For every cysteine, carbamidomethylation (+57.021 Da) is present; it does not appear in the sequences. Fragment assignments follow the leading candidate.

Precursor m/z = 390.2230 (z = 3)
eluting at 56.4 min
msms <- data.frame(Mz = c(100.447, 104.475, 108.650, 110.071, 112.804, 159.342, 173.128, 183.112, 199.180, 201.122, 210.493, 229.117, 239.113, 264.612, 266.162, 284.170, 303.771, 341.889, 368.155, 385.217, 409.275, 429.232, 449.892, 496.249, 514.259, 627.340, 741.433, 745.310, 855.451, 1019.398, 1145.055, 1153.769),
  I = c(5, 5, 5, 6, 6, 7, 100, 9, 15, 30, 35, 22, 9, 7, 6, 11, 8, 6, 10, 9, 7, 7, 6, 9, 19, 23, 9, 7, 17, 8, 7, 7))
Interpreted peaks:
y2: 284.170
y3: 385.217
y4: 514.259
y5: 627.340
y7: 855.451
b2: 201.122
b4: 429.232
y2-H2O: 266.162
y4-H2O: 496.249
b2-H2O: 183.112
a2: 173.128
LD internal: 229.117
TH internal: 239.113
ETH internal: 368.155
immonium H: 110.071
Call: SLLDLIETHK (prob. 99%)
Mods: none
Chemical formula: C52H89N13O17
Calculated monoisotopic mass: 1167.6499 Da
Mass error: -2.4 ppm
Intensity explained: 66%
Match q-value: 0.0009

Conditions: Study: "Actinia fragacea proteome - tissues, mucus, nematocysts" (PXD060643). Biological source: Actinia fragacea. Recorded for this sample: extract: SDT buffer protein extract, trypsin digest. Enzyme used for proteolysis: trypsin. Instrument: Q Exactive HF, HCD.